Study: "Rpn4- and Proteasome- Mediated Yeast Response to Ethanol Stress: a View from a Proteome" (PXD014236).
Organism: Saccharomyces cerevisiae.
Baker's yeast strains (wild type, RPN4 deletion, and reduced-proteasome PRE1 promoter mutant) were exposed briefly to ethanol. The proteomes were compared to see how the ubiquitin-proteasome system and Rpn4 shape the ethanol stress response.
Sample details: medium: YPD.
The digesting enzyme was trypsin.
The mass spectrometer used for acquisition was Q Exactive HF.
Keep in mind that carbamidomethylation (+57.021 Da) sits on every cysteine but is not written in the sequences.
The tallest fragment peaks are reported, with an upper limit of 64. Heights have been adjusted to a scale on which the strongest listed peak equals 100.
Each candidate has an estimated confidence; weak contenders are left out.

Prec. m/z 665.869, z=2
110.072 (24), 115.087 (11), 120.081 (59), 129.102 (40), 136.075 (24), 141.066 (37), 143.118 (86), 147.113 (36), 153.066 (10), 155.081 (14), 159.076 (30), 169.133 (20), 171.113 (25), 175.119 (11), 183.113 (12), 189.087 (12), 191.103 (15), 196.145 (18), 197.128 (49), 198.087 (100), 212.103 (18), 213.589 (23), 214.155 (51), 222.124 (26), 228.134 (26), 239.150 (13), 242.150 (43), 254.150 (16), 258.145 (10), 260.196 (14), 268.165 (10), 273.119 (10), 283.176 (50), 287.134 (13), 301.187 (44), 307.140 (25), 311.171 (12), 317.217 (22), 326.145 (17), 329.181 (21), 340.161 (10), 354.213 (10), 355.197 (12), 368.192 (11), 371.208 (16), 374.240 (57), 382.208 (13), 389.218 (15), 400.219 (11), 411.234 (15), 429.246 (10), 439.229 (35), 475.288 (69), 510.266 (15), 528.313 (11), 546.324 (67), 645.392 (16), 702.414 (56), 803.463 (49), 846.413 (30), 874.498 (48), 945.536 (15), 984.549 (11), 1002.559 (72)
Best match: GTGIGAATGVATGGLK
Probability: 99%
Molecular formula: C56H99N17O20 | Calculated monoisotopic mass: 1329.7252 Da | Explained intensity: 62% | Bond coverage: 13 of 15 | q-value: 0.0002 | Protein: Tricalbin-3 (TCB3, Q03640) | Residues: 1284-1299 | Protein's organism: Saccharomyces cerevisiae | Measured neutral mass: 1329.723 Da | Order not shown by the fragments: G1-T2, G3-I4
Annotation: 147.113 y1, 260.196 y2, 317.217 y3, 374.240 y4, 475.288 y5, 546.324 y6, 645.392 y7, 702.414 y8, 803.463 y9, 874.498 y10, 945.536 y11, 1002.559 y12, 159.076 b2, 329.181 b4, 129.102 y1-H2O, 528.313 y6-H2O, 984.549 y12-H2O, 141.066 b2-H2O, 198.087 b3-H2O, 311.171 b4-H2O, 368.192 b5-H2O, 439.229 b6-H2O, 510.266 b7-H2O, 301.187 a4, 143.118 int. GI-CO, 171.113 int. GI, 228.134 int. GIG, 242.150 int. IGA, 258.145 int. TGV, 287.134 int. ATGG